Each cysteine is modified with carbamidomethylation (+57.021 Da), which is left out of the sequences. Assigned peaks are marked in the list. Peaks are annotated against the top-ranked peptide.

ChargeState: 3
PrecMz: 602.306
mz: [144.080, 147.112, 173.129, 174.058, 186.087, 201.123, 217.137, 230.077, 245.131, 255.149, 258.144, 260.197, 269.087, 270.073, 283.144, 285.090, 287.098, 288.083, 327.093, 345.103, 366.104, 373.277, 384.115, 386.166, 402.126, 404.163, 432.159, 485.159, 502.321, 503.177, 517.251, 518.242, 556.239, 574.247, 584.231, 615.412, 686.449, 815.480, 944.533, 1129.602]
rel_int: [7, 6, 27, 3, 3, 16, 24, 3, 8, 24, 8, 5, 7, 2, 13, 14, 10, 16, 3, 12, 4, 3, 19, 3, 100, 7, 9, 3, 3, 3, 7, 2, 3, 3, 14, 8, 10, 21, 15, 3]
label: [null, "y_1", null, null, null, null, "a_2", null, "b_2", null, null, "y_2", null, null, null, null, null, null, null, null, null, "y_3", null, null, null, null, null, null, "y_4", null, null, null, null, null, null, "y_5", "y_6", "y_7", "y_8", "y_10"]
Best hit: MISADGTGQEEALELLK, 99%
Modified residues: none; Theoretical neutral mass: 1803.8924 Da; Bond coverage: 10 of 16; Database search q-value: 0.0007; Source protein: Transcription elongation factor (LOC113500941, A0A7E5WB76); Residues: 17-33; Species: Trichoplusia ni; Precursor neutral mass: 1803.896 Da; Order not shown by the fragments: M1-I2, S3-T7, G8-Q9

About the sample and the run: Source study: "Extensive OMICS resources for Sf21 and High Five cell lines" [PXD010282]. Species listed for the study: Spodoptera frugiperda and Trichoplusia ni. The sample: strain: High Five; material: cells; extract: tryptic peptides, high pH reversed-phase prefractionated; method: MaxQuant Andromeda peak list, HCD FTMS. Peptides were produced with trypsin as the protease. Fragment m/z values are singly charged equivalents where a charge could be assigned, and as recorded otherwise.